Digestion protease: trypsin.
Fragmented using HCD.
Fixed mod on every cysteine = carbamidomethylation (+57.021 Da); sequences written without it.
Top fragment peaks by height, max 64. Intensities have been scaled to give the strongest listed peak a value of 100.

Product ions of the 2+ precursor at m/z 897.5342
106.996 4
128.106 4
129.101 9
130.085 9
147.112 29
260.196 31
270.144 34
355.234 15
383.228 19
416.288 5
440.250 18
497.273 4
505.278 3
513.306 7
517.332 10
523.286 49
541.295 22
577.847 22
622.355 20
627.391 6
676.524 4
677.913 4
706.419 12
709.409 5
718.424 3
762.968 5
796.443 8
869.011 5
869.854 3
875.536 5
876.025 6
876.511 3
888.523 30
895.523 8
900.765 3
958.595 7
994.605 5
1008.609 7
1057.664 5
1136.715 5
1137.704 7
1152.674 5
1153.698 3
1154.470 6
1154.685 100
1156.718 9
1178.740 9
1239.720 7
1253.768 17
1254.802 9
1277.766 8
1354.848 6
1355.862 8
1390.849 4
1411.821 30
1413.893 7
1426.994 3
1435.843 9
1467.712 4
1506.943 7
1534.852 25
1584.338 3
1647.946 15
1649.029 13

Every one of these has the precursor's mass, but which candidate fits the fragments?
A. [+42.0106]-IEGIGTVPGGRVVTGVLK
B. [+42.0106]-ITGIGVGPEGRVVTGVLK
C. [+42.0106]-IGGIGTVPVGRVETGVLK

Candidate C. Count of matched b and y ions: 6 for A, 8 for B and 18 for C.

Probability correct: 0.90
What each peak is:
* 128.11 = a1
* 129.10 = y1-H2O
* 130.09 = y1-NH3
* 147.11 = y1
* 260.20 = y2
* 270.14 = b3
* 355.23 = a4
* 383.23 = b4
* 416.29 = y4
* 440.25 = b5
* 517.33 = y5
* 523.29 = b6-H2O
* 541.30 = b6
* 577.85 = y11^2
* 622.36 = b7-H2O
* 627.39 = y12^2
* 677.91 = y13^2
* 706.42 = y14^2
* 762.97 = y15^2
* 888.52 = p-H2O^2
* 1154.69 = y11
* 1253.77 = y12
* 1411.82 = y14
* 1534.85 = b16
* 1647.95 = b17